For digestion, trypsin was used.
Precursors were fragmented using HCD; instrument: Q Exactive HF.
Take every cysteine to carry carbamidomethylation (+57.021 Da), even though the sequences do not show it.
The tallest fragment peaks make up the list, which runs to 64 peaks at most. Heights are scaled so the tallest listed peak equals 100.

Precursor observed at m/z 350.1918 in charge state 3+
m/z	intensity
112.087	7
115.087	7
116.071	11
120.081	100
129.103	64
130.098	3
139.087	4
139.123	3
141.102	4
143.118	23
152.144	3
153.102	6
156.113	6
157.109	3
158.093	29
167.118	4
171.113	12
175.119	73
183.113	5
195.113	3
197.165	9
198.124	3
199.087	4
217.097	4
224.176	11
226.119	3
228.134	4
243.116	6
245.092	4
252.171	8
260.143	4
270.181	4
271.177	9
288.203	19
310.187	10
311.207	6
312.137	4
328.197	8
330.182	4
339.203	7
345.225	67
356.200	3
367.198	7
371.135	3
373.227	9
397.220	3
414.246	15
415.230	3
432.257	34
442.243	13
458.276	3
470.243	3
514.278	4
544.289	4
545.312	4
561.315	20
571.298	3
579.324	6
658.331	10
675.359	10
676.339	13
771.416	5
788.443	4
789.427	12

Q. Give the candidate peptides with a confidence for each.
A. MKLN(-nh3)FSGLR (90%)

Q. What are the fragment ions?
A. 175.119 y(1) +R | 288.203 y(2) +L | 345.225 y(3) +G | 432.257 y(4) +S | 579.324 y(5) +F | 676.339 y(6) +N(-nh3) | 226.119 y(6)^3+ | 789.427 y(7) +L | 260.143 b(2) +MK | 373.227 b(3) +L | 470.243 b(4) +N(-nh3) | 157.109 y(1)-H2O | 158.093 y(1)-NH3 | 271.177 y(2)-NH3 | 328.197 y(3)-NH3 | 414.246 y(4)-H2O | 415.230 y(4)-NH3 | 561.315 y(5)-H2O | 658.331 y(6)-H2O | 771.416 y(7)-H2O | 243.116 b(2)-NH3 | 356.200 b(3)-NH3 | 143.118 int. GL-CO | 171.113 int. GL | 217.097 int. N(-nh3)F-CO | 245.092 int. N(-nh3)F | 339.203 int. KLN(-nh3) | 112.087 imm. R-NH3 | 120.081 imm. F